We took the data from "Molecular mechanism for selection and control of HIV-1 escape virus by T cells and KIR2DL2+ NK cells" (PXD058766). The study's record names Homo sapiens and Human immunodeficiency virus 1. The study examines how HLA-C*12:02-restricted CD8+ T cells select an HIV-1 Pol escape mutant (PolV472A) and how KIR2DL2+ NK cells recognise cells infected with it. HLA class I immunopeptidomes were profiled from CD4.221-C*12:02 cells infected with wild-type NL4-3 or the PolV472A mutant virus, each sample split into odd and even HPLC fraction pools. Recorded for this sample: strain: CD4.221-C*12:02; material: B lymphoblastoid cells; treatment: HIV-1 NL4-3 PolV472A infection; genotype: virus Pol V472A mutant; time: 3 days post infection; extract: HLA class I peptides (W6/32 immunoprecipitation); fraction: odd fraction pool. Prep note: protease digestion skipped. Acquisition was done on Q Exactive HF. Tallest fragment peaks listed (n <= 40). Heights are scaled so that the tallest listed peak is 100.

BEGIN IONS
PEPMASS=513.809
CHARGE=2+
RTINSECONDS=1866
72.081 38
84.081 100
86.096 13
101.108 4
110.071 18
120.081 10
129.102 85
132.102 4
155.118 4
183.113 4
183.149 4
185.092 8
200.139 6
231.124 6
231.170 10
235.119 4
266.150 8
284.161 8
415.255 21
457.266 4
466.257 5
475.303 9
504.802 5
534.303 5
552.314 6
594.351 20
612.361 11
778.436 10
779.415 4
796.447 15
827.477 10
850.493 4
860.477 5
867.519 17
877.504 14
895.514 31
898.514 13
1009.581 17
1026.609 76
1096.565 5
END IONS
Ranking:
1. KAFKHPSVL | very high
Modified residues: none
Elemental formula: C49H79N13O11
Monoisotopic mass: 1025.6022 Da
Explained intensity: 79%
Backbone bonds with an ion: 6 of 8
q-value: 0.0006
Protein match: Zinc finger protein 737 (ZNF737, O75373)
Organism: Homo sapiens
Precursor neutral mass: 1025.603 Da
Stretches of unproven order: F3-K4, P6-S7
Fragment annotation:
ion	m/z
y1 +L	132.102
y2 +V	231.170
y4 +PS	415.255
y5 +H	552.314
y7 +FK	827.477
y8 +A	898.514
b2 +KA	200.139
b4 +FK	475.303
b5 +H	612.361
b7 +PS	796.447
b8 +V	895.514
y5-H2O	534.303
b2-NH3	183.113
b5-H2O	594.351
b7-H2O	778.436
b7-NH3	779.415
b8-H2O	877.504
a1	101.108
a8	867.519
precursor-H2O²⁺	504.802
precursor	1026.609
internal PS	185.092
internal HP	235.119
internal PSV-H2O	266.150
internal PSV	284.161
imm. V	72.081
imm. K-NH3	84.081
imm. L/I	86.096
imm. H	110.071
imm. F	120.081